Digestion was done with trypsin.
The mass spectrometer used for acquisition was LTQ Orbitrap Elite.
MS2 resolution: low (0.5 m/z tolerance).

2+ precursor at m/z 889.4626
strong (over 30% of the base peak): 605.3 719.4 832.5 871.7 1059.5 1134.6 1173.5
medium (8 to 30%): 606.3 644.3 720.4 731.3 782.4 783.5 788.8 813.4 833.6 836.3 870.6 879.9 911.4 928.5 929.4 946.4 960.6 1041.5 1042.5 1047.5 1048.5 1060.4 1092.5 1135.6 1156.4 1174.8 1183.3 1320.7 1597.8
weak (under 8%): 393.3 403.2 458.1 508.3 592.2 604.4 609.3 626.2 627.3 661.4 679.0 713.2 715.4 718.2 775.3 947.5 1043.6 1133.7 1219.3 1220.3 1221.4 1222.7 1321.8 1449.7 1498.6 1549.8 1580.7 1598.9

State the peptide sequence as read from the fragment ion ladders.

The neutral mass of the precursor (m/z 889.4626, 2+) is 1776.911 Da.

y series read C-terminus first; origin at water plus a proton (19.018):
y? 393.3: +374.3 = a gap (residues unknown)
y? 508.3: +115.0 = D
y? 605.3: +97.0 = P
y? 719.4: +114.1 = N
y? 832.5: +113.1 = L/I
y? 960.6: +128.1 = K/Q
y? 1047.5: +86.9 = S
y? 1134.6: +87.1 = S
y? 1320.7: +186.1 = W
y? 1449.7: +129.0 = E
From the last y ion to the whole peptide (MH+): 328.2 = a gap (residues unknown)

b series, reading in from the N-terminus, initial value a proton (1.007):
b? 458.1: +457.1 = a gap (residues unknown)
b? 644.3: +186.2 = W
b? 731.3: +87.0 = S
b? 946.4: +215.1 = a gap that fits K/Q + S, or N + T (order open)
b? 1059.5: +113.1 = L/I
b? 1173.5: +114.0 = N
b? 1498.6: +325.1 = a gap (residues unknown)
b? 1597.8: +99.2 = V
From the last b ion to the whole peptide (MH+, less water): 162.1 = a gap (residues unknown)

Joining the ladders at b 1498.6 and y 393.3: 113.0 = L/I

From these steps alone: [328.2]EWSS(K/Q)LNPDLV[162.1]. Leu and Ile weigh the same, so both are written L.

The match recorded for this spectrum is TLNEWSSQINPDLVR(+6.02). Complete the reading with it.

328.2: TLN, 328.175 by calculation
162.1: R(+6.02), 162.121 by calculation
The whole peptide comes to 1776.910 Da, against 1776.911 measured.

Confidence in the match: 99%
Identified fragments: 393.3 is y3; 458.1 is b4; 508.3 is y4; 605.3 is y5; 606.3 is y5 13C; 626.2 is b5-H2O; 644.3 is b5; 713.2 is b6-H2O; 719.4 is y6; 720.4 is y6 13C; 731.3 is b6; 782.4 is y13++; 832.5 is y7; 833.6 is y7 13C; 946.4 is b8; 947.5 is b8 13C; 960.6 is y8; 1041.5 is b9-H2O; 1047.5 is y9; 1048.5 is y9 13C; 1059.5 is b9; 1060.4 is b9 13C; 1134.6 is y10; 1135.6 is y10 13C; 1173.5 is b10; 1320.7 is y11; 1321.8 is y11 13C; 1449.7 is y12; 1498.6 is b13; 1580.7 is b14-NH3; 1597.8 is b14; 1598.9 is b14 13C